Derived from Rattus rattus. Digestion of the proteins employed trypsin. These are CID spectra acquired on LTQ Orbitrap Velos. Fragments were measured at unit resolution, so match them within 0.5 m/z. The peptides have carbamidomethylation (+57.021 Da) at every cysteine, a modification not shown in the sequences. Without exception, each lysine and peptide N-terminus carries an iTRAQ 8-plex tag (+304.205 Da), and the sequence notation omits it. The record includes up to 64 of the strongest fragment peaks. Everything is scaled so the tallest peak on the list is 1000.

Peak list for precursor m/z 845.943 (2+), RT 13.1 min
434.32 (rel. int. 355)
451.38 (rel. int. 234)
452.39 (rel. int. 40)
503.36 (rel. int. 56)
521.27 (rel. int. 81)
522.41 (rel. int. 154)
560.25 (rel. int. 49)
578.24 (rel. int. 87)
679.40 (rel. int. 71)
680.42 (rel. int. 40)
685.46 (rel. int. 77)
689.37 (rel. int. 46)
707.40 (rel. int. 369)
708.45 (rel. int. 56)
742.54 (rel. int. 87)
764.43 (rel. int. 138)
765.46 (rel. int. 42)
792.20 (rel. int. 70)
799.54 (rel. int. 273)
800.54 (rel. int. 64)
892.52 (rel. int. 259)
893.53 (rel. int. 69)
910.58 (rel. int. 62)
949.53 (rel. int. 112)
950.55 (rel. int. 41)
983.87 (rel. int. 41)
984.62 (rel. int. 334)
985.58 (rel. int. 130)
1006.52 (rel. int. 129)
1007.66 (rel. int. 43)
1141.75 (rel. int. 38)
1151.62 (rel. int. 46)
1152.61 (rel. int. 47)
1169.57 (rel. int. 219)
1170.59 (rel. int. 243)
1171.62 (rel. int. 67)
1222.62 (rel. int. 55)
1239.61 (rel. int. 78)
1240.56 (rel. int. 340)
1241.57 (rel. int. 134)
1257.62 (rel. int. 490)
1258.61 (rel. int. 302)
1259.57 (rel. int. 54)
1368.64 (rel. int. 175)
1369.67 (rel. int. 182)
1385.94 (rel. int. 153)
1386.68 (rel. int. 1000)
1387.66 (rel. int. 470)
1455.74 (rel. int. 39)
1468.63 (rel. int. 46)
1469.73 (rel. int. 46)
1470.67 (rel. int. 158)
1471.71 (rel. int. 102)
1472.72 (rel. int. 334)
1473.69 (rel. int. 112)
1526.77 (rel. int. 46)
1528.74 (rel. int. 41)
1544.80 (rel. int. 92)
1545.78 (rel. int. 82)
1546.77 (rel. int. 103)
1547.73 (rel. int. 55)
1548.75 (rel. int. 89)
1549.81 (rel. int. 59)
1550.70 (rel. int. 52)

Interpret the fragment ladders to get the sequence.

The precursor, m/z 845.943 with charge state 2+, has neutral mass 1689.871 Da.

y ions, from the C-terminus, starting at water plus a proton (19.018):
y1 451.38: +432.36 = K(+304.21)
y2 522.41: +71.03 = A
y3 685.46: +163.05 = Y
y4 742.54: +57.08 = G
y5 799.54: +57.00 = G
y7 984.62: +185.08 = a gap that could be A + N, or G + Q
y? 1170.59: +185.97 = a gap that could be W, or A + D, or E + G, or S + V
y? 1257.62: +87.03 = S
Remainder from the last y ion to MH+: 433.26 = E with the terminal +304.21

With a proton (1.007) as the starting point, the b ladder from the N-terminus reads:
b1 434.32: +433.31 = E with the terminal +304.21
b2 521.27: +86.95 = S
b3 578.24: +56.97 = G
b4 707.40: +129.16 = E
b5 764.43: +57.03 = G
b6 892.52: +128.09 = Q
b7 949.53: +57.01 = G
b8 1006.52: +56.99 = G
b9 1169.57: +163.05 = Y
b10 1240.56: +70.99 = A
Gap from the last b ion to MH+ - H2O: 432.31 = K(+304.21)

ESGEGQGGYAK is the matched peptide, and its calculated mass is 1689.878 Da.

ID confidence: almost certain
Annotation: 434.32 b(1), 451.38 y(1), 452.39 y(1) isotope, 503.36 b(2)-H2O, 521.27 b(2), 522.41 y(2), 560.25 b(3)-H2O, 578.24 b(3), 679.40 a(4), 685.46 y(3), 689.37 b(4)-H2O, 707.40 b(4), 708.45 b(4) isotope, 742.54 y(4), 764.43 b(5), 765.46 b(5) isotope, 799.54 y(5), 800.54 y(5) isotope, 892.52 b(6), 893.53 b(6) isotope, 910.58 y(6)-NH3, 949.53 b(7), 950.55 b(7) isotope, 984.62 y(7), 985.58 y(7) isotope, 1006.52 b(8), 1007.66 b(8) isotope, 1151.62 b(9)-H2O, 1169.57 b(9), 1170.59 y(9), 1171.62 y(9) isotope, 1222.62 b(10)-H2O, 1239.61 y(10)-H2O, 1240.56 b(10), 1241.57 b(10) isotope, 1257.62 y(10), 1258.61 y(10) isotope